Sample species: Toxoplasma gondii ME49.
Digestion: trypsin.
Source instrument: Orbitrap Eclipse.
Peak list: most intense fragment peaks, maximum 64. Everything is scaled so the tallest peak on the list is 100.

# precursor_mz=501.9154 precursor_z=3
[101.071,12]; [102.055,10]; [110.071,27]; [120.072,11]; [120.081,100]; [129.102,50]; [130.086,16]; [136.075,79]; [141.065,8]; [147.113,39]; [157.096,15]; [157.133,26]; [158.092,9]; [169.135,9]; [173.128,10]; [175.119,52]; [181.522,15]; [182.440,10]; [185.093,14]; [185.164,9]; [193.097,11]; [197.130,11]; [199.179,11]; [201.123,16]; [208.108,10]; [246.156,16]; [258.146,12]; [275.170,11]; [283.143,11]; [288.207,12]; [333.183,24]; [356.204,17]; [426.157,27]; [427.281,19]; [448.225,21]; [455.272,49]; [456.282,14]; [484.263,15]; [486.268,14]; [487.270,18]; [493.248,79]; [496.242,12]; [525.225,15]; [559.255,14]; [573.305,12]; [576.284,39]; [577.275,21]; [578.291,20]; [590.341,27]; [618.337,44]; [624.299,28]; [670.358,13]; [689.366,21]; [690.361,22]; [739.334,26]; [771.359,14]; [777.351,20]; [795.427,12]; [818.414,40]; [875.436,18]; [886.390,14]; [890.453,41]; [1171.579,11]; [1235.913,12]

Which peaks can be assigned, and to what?
147.11 y1, 333.18 y3, 496.24 y4, 624.30 y6, 739.33 y7, 886.39 y8, 525.23 y9^2, 356.20 b3, 455.27 b4, 618.34 b5, 129.10 y1-H2O, 130.09 y1-NH3, 258.15 y2-H2O, 577.28 b10-H2O^2, 427.28 a4, 590.34 a5, 101.07 immonium Q, 102.06 immonium E, 120.08 immonium F, 136.08 immonium Y

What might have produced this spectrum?
1. RQAVYFDGAYGEK (90%)

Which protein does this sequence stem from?
Elongation factor G, mitochondrial (TGME49_260170, S8GCD1), residues 356 to 368.

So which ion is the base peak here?
m/z 120.081 is assigned as immonium F, that is, the immonium ion of phenylalanine.